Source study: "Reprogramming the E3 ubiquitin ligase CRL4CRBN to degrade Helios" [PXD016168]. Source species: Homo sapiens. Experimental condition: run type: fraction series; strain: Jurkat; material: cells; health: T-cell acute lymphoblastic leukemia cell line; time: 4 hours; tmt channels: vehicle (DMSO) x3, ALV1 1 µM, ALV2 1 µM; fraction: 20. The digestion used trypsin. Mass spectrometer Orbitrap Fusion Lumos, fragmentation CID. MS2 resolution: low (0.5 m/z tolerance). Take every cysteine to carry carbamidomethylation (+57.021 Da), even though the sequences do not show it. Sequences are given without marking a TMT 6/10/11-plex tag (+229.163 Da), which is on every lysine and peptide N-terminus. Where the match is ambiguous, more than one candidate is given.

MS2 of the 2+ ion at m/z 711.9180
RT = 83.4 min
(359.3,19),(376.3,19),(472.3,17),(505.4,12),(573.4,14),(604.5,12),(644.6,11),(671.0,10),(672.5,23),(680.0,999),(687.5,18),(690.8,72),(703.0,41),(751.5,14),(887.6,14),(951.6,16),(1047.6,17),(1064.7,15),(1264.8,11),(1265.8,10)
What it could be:
- EITVM(+15.99)VEK (90%)
PTMs: oxidation on M5
Share of listed intensity explained: 10%
From protein: Golgin subfamily A member 4 (GOLGA4, Q13439)
Location: 604-611
Organism: Homo sapiens
Residues whose order the peaks leave open: E1-I2
Annotated peaks: y1 at 376.3; b2 at 472.3; y2 at 505.4; b3 at 573.4; y3 at 604.5; b4 at 672.5; precursor-18(2+) at 703.0